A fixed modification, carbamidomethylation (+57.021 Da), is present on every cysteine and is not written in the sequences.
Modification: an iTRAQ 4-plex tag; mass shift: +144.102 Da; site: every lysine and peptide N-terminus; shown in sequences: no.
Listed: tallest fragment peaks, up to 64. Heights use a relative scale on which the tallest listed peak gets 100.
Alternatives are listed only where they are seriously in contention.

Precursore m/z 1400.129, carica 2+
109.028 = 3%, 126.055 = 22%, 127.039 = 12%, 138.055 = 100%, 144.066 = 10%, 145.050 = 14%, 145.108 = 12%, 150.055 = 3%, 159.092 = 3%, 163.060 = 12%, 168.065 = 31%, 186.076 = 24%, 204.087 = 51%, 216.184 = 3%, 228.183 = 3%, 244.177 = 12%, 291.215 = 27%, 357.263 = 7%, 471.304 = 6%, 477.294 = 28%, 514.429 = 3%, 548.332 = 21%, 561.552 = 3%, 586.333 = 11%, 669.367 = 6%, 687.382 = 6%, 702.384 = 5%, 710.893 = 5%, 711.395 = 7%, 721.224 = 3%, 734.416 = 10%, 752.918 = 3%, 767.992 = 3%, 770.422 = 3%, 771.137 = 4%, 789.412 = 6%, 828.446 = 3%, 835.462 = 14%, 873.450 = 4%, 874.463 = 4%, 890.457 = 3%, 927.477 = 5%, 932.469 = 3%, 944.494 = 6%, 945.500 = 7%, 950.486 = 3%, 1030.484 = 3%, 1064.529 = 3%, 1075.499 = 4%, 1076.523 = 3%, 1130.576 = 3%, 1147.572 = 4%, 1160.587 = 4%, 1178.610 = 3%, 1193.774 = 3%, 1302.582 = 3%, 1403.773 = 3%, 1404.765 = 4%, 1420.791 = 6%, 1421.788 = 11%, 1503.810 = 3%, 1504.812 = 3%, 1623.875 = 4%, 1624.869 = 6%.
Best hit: VIN[+1378.4757]DTWAWK (0.90)
Calculated mass: 2798.2511 Da | Intensity explained: 74% | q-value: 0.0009 | From protein: Hypoxia up-regulated protein 1 (Hyou1, Q9JKR6) | Residues: 860-868 | Organism: Mus musculus | Observed mass: 2798.243 Da
Peak annotations:
138.06: ox HexNAc fragment
144.07: ox HexNAc fragment
145.11: tag ion
159.09: Imm-W
168.07: ox HexNAc-2H2O
186.08: ox HexNAc-H2O
204.09: ox HexNAc
216.18: a1
244.18: b1
291.22: y1
357.26: b2
471.30: b3
477.29: y2
548.33: y3
586.33: b4
669.37: b5-H2O
687.38: b5
710.89: Y0++
711.40: Y0++ isotope
734.42: y4
835.46: y5
873.45: b6
927.48: b7-NH3
932.47: y6-H2O
944.49: b7
945.50: b7 isotope
950.49: y6
1064.53: y7
1130.58: b8
1160.59: y8-NH3
1420.79: Y0
1623.88: Y1
1624.87: Y1 isotope

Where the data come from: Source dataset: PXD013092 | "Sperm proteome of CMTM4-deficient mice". Species of origin: Mus musculus. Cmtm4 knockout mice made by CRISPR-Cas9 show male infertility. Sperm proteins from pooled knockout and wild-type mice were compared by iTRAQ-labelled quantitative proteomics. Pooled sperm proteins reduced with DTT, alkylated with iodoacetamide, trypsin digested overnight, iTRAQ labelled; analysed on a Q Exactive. Experimental condition: material: sperm; itraq mix: Cmtm4 knockout and wild type. The proteins had been digested by trypsin. The instrument was Q Exactive.